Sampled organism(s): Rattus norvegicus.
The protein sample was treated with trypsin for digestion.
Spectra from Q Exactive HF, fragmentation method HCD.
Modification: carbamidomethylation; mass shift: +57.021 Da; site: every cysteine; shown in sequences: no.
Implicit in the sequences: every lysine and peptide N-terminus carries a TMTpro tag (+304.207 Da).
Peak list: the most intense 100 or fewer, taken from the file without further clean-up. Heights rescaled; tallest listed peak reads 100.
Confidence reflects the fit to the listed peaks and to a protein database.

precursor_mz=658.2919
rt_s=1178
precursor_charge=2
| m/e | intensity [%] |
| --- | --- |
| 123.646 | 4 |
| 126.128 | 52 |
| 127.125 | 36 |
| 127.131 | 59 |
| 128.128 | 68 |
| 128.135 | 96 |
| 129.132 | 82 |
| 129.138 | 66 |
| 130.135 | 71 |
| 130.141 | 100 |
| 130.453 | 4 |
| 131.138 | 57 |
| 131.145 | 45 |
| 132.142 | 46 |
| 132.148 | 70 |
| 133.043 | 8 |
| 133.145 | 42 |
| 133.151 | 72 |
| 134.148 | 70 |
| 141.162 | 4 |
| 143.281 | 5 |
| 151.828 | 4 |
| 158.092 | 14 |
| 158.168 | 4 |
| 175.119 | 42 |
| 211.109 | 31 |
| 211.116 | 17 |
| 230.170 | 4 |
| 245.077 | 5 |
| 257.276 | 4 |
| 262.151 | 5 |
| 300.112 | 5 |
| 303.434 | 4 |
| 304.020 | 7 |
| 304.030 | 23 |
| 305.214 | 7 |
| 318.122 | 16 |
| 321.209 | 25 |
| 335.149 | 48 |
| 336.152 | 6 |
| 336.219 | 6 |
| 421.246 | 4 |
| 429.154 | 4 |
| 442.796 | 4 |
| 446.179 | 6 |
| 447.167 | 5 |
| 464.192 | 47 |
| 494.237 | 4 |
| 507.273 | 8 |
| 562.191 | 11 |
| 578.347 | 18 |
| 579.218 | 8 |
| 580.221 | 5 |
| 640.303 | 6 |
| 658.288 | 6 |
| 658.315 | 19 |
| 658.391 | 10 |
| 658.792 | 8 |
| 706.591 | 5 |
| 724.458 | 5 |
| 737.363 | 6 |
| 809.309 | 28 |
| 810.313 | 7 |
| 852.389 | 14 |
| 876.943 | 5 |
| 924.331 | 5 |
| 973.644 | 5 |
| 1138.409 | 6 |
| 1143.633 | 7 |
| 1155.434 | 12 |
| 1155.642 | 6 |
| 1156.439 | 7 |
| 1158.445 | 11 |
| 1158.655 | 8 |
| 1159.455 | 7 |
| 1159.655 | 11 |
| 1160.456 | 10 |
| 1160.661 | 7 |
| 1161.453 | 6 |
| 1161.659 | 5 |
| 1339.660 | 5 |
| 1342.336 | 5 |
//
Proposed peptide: SDTEDECR
Match confidence: near certain, 99%
Precursor error: +0.8 ppm | Explained intensity: 79% | Bond coverage: 6 of 7 | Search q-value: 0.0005 | Residues the ladder does not order: T3-E4
Ion assignments:
tag reporter 130.141
tag reporter 128.135
tag reporter 129.132
tag reporter 133.151
tag reporter 130.135
tag reporter 132.148
tag reporter 134.148
tag reporter 128.128
tag reporter 129.138
tag reporter 127.131
tag reporter 131.138
tag reporter 126.128
y2 335.149
y3 464.192
tag reporter 132.142
tag reporter 131.145
y1 175.119
tag reporter 133.145
tag reporter 127.125
y6 809.309
y2-NH3 318.122
y1-NH3 158.092
b5 852.389
y4-NH3 562.191
b2 507.273
C(cam) immonium 133.043
y4 579.218
precursor++ isotope 658.792
y6 isotope 810.313
intact tag 305.214
precursor++ 658.288
b4 737.363
y3-H2O 446.179
y2 isotope 336.152
internal ED 245.077
y4 isotope 580.221
y7 924.331
y3-NH3 447.167